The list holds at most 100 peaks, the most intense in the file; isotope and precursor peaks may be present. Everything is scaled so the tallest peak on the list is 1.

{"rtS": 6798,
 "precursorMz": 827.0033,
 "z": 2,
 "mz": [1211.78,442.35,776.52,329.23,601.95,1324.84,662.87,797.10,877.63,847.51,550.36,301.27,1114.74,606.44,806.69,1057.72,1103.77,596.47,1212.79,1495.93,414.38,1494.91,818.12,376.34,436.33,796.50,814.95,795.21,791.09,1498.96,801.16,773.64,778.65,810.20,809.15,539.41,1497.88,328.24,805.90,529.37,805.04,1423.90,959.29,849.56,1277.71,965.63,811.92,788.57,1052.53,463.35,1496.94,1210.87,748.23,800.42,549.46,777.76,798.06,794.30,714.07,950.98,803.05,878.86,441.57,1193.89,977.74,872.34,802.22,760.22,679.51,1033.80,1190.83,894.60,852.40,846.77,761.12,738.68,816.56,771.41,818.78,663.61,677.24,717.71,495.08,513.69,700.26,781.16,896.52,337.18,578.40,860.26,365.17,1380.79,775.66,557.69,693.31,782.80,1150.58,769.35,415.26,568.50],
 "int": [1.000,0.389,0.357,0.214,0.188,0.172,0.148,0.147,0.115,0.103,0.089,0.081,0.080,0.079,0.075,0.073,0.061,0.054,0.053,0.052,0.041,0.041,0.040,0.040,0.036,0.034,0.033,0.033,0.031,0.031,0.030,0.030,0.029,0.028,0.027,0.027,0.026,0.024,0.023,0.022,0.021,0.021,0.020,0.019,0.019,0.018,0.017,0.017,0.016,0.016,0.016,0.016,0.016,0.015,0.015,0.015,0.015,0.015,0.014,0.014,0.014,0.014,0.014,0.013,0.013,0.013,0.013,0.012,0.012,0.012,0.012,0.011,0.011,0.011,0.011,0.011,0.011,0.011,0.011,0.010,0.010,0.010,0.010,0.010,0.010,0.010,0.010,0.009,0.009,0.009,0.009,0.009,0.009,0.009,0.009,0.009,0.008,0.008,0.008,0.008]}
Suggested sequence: (tmt)-VLPGPIAPESSK(tmt)
Est. probability: 99%
PTMs: a TMT 6/10/11-plex tag on the N-terminus and a TMT 6/10/11-plex tag on K12 | Calculated monoisotopic mass: 1651.9915 Da | Precursor mass error: +0.4 ppm | Intensity explained: 68% | Cleavages seen: 8 of 11 | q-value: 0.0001 | Source protein: Chromodomain-helicase-DNA-binding protein 8 (CHD8, Q9HCK8) | Position in protein: 2405-2416 | Species: Homo sapiens | Residues whose order the peaks leave open: P5-I6, P8-E9
Assigned peaks: 301.27 a1, 329.23 b1, 376.34 y1, 414.38 a2, 442.35 b2, 529.37 y8^2, 539.41 b3, 550.36 y3, 596.47 b4, 606.44 y10^2, 662.87 y11^2, 776.52 y5, 778.65 a6, 806.69 b6, 818.12 p-H2O^2, 847.51 y6, 877.63 b7, 1057.72 y8, 1103.77 b9, 1114.74 y9, 1211.78 y10, 1212.79 y10 M+1, 1324.84 y11

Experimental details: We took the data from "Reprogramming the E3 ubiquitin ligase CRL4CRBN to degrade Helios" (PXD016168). Sample: Homo sapiens. The sample: run type: fraction series; strain: Jurkat; material: cells; health: T-cell acute lymphoblastic leukemia cell line; time: 4 hours; tmt channels: vehicle (DMSO) x3, ALV1 1 µM, ALV2 1 µM; fraction: 14. Digestion of the proteins employed trypsin. Instrument: Orbitrap Fusion Lumos, CID. Fragment tolerance: 0.5 m/z.